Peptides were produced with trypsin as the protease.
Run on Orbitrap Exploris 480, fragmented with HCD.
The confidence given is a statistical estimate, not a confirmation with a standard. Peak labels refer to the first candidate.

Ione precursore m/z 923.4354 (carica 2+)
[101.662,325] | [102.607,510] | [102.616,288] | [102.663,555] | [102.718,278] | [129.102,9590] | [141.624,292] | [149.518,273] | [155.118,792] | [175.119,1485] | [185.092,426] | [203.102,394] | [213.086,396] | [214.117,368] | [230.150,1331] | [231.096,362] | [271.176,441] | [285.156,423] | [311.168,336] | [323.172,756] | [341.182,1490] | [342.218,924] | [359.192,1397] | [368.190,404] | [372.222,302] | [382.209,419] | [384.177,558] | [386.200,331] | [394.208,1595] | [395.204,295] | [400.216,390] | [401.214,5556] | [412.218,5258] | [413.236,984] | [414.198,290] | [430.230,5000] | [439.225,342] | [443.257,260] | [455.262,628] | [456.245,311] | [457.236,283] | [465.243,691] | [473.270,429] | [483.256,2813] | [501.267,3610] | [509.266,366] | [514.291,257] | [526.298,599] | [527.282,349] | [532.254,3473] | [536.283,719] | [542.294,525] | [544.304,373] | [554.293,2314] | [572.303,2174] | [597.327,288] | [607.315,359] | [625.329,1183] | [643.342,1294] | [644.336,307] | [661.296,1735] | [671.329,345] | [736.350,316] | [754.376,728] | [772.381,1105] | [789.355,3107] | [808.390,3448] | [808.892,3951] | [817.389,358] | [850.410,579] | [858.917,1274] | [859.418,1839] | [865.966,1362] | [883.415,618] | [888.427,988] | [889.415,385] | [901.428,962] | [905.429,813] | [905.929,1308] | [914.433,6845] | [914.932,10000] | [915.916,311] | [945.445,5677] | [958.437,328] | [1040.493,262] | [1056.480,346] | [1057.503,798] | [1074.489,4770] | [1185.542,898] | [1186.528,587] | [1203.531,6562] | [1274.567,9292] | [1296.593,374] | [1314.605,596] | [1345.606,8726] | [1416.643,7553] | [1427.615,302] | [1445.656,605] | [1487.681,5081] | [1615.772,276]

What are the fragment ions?
175.119 [y1 +R]; 401.214 [y3 +PE]; 532.254 [y4 +M]; 661.296 [y5 +E]; 789.355 [y6 +Q]; 888.427 [y7 +V]; 945.445 [y8 +G]; 1074.489 [y9 +E]; 1203.531 [y10 +E]; 1274.567 [y11 +A]; 1345.606 [y12 +A]; 1416.643 [y13 +A]; 1487.681 [y14 +A]; 1615.772 [y15 +K]; 808.390 [y15^2]; 858.917 [y16^2 +T]; 231.096 [b2 +ET]; 359.192 [b3 +K]; 430.230 [b4 +A]; 501.267 [b5 +A]; 572.303 [b6 +A]; 643.342 [b7 +A]; 772.381 [b8 +E]; 901.428 [b9 +E]; 1314.605 [b13]; 1445.656 [b14 +M]; 1056.480 [y9-H2O]; 213.086 [b2-H2O]; 341.182 [b3-H2O]; 412.218 [b4-H2O]; 483.256 [b5-H2O]; 554.293 [b6-H2O]; 625.329 [b7-H2O]; 754.376 [b8-H2O]; 883.415 [b9-H2O]; 1040.493 [b11-NH3]; 203.102 [a2]; 473.270 [a5]; 914.433 [parent-H2O^2]; 214.117 [AAA internal]; 230.150 [TK internal]; 271.176 [KAA internal]; 285.156 [GVQ internal]; 372.222 [TKAA internal]; 414.198 [EGVQ internal]; 808.892 [y15^2 iso1]; 859.418 [y16^2 iso1]; 914.932 [parent-H2O^2 iso1]

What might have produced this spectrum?
ETKAAAAEEGVQEMPER
Posterior probability: 0.99